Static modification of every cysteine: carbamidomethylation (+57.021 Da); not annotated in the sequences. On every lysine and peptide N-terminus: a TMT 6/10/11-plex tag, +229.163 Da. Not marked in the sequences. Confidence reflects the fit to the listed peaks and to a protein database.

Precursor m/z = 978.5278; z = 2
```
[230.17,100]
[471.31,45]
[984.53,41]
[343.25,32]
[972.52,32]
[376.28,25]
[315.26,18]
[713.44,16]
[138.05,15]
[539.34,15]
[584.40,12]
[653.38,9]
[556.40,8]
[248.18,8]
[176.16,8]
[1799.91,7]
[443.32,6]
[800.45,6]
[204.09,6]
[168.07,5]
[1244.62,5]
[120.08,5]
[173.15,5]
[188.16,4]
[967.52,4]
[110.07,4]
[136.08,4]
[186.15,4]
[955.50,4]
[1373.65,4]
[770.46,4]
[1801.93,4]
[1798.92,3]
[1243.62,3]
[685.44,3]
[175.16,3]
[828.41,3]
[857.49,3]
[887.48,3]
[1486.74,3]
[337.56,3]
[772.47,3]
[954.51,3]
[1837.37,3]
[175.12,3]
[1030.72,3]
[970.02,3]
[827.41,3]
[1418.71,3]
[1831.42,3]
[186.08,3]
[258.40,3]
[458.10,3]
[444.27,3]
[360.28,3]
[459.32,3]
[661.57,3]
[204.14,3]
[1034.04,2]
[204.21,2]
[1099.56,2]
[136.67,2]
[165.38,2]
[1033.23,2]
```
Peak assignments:
- 120.08: immonium F
- 136.08: immonium Y
- 230.17: whole tag
- 315.26: a1
- 343.25: b1
- 376.28: y1
- 443.32: a2
- 471.31: b2
- 539.34: y2
- 556.40: a3
- 584.40: b3
- 653.38: y3
- 685.44: a4
- 713.44: b4
- 770.46: b5
- 800.45: y4
- 857.49: b6
- 887.48: y5
- 954.51: b7-H2O
- 967.52: y6-NH3
- 970.02: precursor-NH3++
- 972.52: b7
- 984.53: y6
- 1099.56: y7
- 1243.62: y9
- 1244.62: y9 M+1
First choice: LQIEGSDPSFNYK
Reliability: 99%
PTMs: only the fixed ones
Formula: C83[13C]8H140N18[15N]2O27
Explained intensity: 74%
Bonds covered: 12 of 12
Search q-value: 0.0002
Taxon: Mus musculus
Observed mass: 1955.041 Da

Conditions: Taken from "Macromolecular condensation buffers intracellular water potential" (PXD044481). Species: Mus musculus. Sample conditions: material: primary lung fibroblasts; tmt channels: control, hypoosmotic, hyperosmotic, low temperature, high temperature (duplicates) mixed in one run. Peptides were produced with trypsin as the protease. Instrument: Q Exactive (fragmentation by HCD).